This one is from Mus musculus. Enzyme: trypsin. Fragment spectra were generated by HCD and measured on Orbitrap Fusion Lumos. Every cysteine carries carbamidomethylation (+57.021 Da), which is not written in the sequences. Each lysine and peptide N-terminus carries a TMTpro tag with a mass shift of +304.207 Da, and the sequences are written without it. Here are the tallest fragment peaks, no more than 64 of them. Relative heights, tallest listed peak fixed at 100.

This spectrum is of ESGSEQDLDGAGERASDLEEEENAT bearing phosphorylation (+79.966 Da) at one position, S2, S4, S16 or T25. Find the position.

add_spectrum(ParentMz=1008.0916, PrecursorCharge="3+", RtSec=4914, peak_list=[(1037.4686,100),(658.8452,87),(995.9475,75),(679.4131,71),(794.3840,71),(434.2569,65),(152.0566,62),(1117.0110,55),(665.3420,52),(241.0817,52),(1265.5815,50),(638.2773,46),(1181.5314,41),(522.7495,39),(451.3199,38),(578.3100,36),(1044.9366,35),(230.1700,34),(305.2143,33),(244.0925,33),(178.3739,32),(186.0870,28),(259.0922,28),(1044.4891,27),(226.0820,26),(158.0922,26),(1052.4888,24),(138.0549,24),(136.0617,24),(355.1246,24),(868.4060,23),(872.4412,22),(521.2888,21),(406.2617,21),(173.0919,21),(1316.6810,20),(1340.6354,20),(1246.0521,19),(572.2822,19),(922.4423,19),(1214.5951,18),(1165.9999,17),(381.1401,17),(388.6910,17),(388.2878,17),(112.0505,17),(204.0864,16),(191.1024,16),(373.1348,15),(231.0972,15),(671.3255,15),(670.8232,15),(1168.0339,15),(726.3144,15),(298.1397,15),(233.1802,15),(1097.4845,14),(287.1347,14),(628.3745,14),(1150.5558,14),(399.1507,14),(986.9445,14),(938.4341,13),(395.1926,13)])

The ion evidence from y2 at 191.1024, b17++ at 1044.9366 and b19++ at 1165.9999 matches a modified S16 and not a modification on T25. Localization to S16 is in line with b4 at 665.3420, b5 at 794.3840 and b7 at 1037.4686; localization to S4 is not. Agreement with b4 at 665.3420, b5 at 794.3840 and b7 at 1037.4686 is found for S16 but not for S2. With the modification at S16, the peptide reads ESGSEQDLDGAGERAS[Phospho]DLEEEENAT.

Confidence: 0.99
Peak identities: 158.0922 (NA-CO internal) | 173.0919 (y2-H2O) | 186.0870 (NA internal) | 191.1024 (y2) | 231.0972 (EE-CO internal) | 241.0817 (EE-H2O internal) | 244.0925 (QD internal) | 259.0922 (EE internal) | 287.1347 (y3-H2O) | 305.2143 (tag ion) | 355.1246 (EQD-H2O internal) | 373.1348 (EQD internal) | 406.2617 (a1) | 434.2569 (b1) | 521.2888 (b2) | 578.3100 (b3) | 665.3420 (b4) | 794.3840 (b5) | 868.4060 (b14++) | 922.4423 (b6) | 938.4341 (b16-H3PO4++) | 995.9475 (b17-H3PO4++) | 1037.4686 (b7) | 1044.9366 (b17++) | 1052.4888 (b18-H3PO4++) | 1117.0110 (b19-H3PO4++) | 1150.5558 (b8) | 1165.9999 (b19++) | 1181.5314 (b20-H3PO4++) | 1246.0521 (b21-H3PO4++) | 1265.5815 (b9)